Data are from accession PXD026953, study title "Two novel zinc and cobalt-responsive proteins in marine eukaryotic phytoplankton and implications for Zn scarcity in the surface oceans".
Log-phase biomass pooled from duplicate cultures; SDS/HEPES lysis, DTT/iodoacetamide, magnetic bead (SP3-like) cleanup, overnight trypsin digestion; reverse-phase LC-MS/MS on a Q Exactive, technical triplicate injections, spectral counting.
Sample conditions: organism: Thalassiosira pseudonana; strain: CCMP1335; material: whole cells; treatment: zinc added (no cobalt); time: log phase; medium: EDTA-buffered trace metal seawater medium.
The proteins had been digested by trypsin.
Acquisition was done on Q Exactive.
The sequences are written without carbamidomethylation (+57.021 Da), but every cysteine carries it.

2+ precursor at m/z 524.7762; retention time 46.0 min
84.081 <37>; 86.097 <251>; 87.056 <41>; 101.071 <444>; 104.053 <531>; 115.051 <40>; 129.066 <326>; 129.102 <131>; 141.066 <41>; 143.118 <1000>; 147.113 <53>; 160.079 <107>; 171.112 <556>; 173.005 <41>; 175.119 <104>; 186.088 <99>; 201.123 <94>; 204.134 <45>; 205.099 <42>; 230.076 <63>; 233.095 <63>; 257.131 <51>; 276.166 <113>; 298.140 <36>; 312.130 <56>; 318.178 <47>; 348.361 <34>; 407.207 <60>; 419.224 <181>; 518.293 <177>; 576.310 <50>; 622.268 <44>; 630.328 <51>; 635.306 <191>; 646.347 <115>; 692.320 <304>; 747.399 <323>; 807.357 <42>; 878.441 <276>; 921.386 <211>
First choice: AVMTQVTNGK
Estimated probability: 0.99
PTMs: none
Formula: C43H77N13O15S
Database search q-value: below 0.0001
Measured neutral mass: 1047.538 Da
Order not shown by the fragments: A1-V2
Peaks accounted for:
K-NH3 immonium 84.081
N immonium 87.056
Q immonium 101.071
M immonium 104.053
y(1)-H2O 129.102
a(2) 143.118
y(1) 147.113
b(2) 171.112
int VT 201.123
y(2) 204.134
int MT-CO 205.099
int MT 233.095
y(3) 318.178
y(4) 419.224
y(5) 518.293
b(6) 630.328
y(6) 646.347
y(7) 747.399
y(8) 878.441
Probably mixed in: GAGGDGPMMTR [z=2] - b(2) 129.066, y(1) 175.119, b(3) 186.088, y(2) 276.166, y(3) 407.207, y(6) 692.320, y(9) 921.386